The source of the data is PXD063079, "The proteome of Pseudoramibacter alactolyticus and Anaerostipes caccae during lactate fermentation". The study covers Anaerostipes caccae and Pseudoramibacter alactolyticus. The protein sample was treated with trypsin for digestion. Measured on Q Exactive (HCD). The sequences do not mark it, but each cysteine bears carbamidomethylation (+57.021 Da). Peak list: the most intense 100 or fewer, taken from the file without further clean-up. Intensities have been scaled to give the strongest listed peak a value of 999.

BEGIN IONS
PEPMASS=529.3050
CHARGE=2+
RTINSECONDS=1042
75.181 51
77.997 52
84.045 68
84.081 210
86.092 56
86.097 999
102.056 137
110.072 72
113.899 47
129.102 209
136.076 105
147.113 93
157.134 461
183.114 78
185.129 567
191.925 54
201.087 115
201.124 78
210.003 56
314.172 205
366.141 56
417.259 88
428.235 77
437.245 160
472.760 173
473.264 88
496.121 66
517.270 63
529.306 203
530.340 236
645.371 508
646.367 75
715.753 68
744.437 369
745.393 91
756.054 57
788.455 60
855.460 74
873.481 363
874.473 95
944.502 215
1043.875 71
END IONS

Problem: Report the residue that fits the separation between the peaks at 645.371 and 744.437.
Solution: Subtraction gives 99.066, which matches the residue mass of valine (V) (99.068).

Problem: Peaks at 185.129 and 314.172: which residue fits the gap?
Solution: Delta = 129.043; match: glutamate (E) (residue mass 129.043).

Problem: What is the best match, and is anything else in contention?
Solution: LAEVDINRK
Confidence in the match: confident

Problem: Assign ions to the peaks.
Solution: 84.045 = imm E-H2O | 84.081 = imm K-NH3 | 86.097 = imm L/I | 102.056 = imm E | 129.102 = y1-H2O | 147.113 = y1 | 157.134 = a2 | 185.129 = b2 | 201.087 = internal AE | 314.172 = b3 | 417.259 = y3 | 428.235 = y7-H2O 2+ | 437.245 = y7 2+ | 472.760 = y8 2+ | 473.264 = y8 2+ isotope | 529.306 = precursor 2+ | 645.371 = y5 | 744.437 = y6 | 873.481 = y7

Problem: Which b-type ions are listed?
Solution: b2 and b3.

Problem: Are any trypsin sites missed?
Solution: The missed-cleavage count is 1, with no cut after R8.

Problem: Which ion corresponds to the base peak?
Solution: m/z 86.097: imm L/I, the immonium ion of leucine or isoleucine.